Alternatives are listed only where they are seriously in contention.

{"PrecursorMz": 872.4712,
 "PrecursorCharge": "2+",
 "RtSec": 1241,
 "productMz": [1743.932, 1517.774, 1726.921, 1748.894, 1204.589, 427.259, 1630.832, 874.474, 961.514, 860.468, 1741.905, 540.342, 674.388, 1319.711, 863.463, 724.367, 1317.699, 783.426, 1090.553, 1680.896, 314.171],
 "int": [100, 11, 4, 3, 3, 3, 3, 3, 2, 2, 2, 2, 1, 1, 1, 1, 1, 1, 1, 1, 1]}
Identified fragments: y5 = 674.388; y6 +W = 860.468; y7 +T = 961.514; y8 +E = 1090.553; y9 +N = 1204.589; y10 +L = 1317.699; y12 +AE = 1517.774; y13 +I = 1630.832; b4 = 427.259; b5 +L = 540.342; b7 +NE = 783.426; prec-H2O(2+) = 863.463; prec = 1743.932; IAE internal = 314.171
Rank 1: IIAELNETWEEKLR
P(correct): 0.99
Theoretical neutral mass: 1742.9203 Da
Matched intensity: 90%
Bonds covered: 8 of 13
Precursor neutral mass: 1742.928 Da

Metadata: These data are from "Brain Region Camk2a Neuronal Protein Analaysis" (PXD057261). The biological source of the sample is Mus musculus. Brain tissue sonicated in urea/SDS lysis buffer, lipid and nucleic acid removal, pre-clearing, enrichment of azide-labelled proteins on DBCO agarose beads, digestion, desalting; nanoElute C18 25 cm, 32 min gradient, timsTOF Pro DDA-PASEF. Conditions of this sample: extract: BONCAT-labelled protein enrichment (DBCO beads). The proteins underwent trypsin digestion. Spectra were acquired on timsTOF Pro.